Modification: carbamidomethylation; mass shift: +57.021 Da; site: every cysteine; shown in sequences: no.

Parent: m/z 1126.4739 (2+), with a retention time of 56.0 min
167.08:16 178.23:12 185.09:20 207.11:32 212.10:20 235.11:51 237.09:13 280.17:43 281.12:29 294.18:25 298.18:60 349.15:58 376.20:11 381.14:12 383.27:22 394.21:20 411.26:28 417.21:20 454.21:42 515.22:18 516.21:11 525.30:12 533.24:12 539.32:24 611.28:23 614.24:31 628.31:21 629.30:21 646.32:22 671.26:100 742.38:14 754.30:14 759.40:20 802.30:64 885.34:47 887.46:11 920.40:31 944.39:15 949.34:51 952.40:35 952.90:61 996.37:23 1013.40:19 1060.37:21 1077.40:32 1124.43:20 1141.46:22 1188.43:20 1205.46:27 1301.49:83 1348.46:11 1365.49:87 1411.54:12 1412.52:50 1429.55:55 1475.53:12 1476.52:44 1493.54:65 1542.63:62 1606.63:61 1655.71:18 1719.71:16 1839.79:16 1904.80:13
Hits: {"YANPSLLQCQQM(ox)MGCCFK": "very likely"}
Modified residues: oxidation on M12
Theoretical neutral mass: 2250.9353 Da
Bonds covered: 14 of 17
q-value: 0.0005
Observed mass: 2250.933 Da
Order taken from the database: Y1-A2, P4-S5, F17-K18
Explained peaks:
167.08 16 int. PS-H2O
178.23 12 ?
185.09 20 int. PS
207.11 32 a2
212.10 20 int. NP
235.11 51 b2
237.09 13 ?
280.17 43 int. PSL-H2O
281.12 29 ?
294.18 25 y2
298.18 60 int. PSL
349.15 58 b3
376.20 11 ?
381.14 12 ?
383.27 22 ?
394.21 20 ?
411.26 28 int. PSLL
417.21 20 ?
454.21 42 y3
515.22 18 b5-H2O
516.21 11 b5-NH3
525.30 12 ?
533.24 12 b5
539.32 24 int. PSLLQ
611.28 23 ?
614.24 31 y4
628.31 21 b6-H2O
629.30 21 b6-NH3
646.32 22 b6
671.26 100 y5
742.38 14 b7-NH3
754.30 14 ?
759.40 20 b7
802.30 64 y6
885.34 47 y7-CH4SO
887.46 11 b8
920.40 31 y15-CH4SO(2+)
944.39 15 ?
949.34 51 y7
952.40 35 y15(2+)
952.90 61 y15(2+) isotope
996.37 23 ?
1013.40 19 y8-CH4SO
1060.37 21 y8-NH3
1077.40 32 y8
1124.43 20 ?
1141.46 22 y9-CH4SO
1188.43 20 y9-NH3
1205.46 27 y9
1301.49 83 y10-CH4SO
1348.46 11 y10-NH3
1365.49 87 y10
1411.54 12 ?
1412.52 50 ?
1429.55 55 y11-CH4SO
1475.53 12 ?
1476.52 44 y11-NH3
1493.54 65 y11
1542.63 62 y12-CH4SO
1606.63 61 y12
1655.71 18 y13-CH4SO
1719.71 16 y13
1839.79 16 y15-CH4SO
1904.80 13 ?

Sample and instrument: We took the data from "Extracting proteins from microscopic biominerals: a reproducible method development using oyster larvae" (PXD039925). organism=Magallana hongkongensis. Sample details: material: larval shell; time: larva. The digest was prepared with trypsin. Instrument and fragmentation method: Orbitrap Fusion Lumos, HCD.